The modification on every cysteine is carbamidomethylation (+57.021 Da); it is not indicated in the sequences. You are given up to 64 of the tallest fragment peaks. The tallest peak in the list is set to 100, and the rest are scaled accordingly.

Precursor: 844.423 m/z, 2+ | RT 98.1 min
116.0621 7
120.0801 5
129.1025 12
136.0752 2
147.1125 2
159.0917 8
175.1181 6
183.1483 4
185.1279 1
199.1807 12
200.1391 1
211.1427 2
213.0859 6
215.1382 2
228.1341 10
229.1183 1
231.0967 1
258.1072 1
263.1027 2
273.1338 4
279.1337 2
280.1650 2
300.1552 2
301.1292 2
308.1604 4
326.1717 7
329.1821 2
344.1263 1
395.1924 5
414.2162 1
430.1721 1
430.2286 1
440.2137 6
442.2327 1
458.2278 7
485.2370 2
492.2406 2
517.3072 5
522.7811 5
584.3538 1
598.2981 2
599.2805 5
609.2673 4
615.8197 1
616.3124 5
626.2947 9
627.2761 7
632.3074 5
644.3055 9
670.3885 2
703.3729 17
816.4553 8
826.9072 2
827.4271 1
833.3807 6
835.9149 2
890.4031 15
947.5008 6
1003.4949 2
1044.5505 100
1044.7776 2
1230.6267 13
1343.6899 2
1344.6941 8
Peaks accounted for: 175.1181 y1 +R | 517.3072 y4 +QLT | 703.3729 y6 +GE | 816.4553 y7 +I | 947.5008 y8 +M | 1044.5505 y9 +P | 522.7811 y9(2+) | 1230.6267 y10 +W | 615.8197 y10(2+) | 1344.6941 y11 +N | 231.0967 b2 +ET | 458.2278 b4 +LN | 644.3055 b5 +W | 213.0859 b2-18 | 326.1717 b3-18 | 440.2137 b4-18 | 626.2947 b5-18 | 627.2761 b5-17 | 430.2286 a4 | 616.3124 a5 | 835.9149 p-17(2+) | 200.1391 internal-LN-28 | 215.1382 internal-TL | 228.1341 internal-LN | 258.1072 internal-EQ | 273.1338 internal-NW-28 | 300.1552 internal-IGE | 301.1292 internal-NW | 329.1821 internal-TLN | 414.2162 internal-LNW | 159.0917 immonium W
Assignment: ETLNWPMIGEQLTR (high)
Theoretical neutral mass: 1686.8399 Da; Protein's organism: Escherichia coli; Neutral mass: 1686.831 Da

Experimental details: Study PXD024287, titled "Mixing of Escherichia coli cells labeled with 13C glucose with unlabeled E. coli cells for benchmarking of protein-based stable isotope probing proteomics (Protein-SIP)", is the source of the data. The sample is from Escherichia coli. The sample: strain: K-12; material: cell pellet; medium: M9 minimal medium with glucose. The digest was prepared with trypsin. Instrument: Q Exactive Plus; fragmentation: HCD.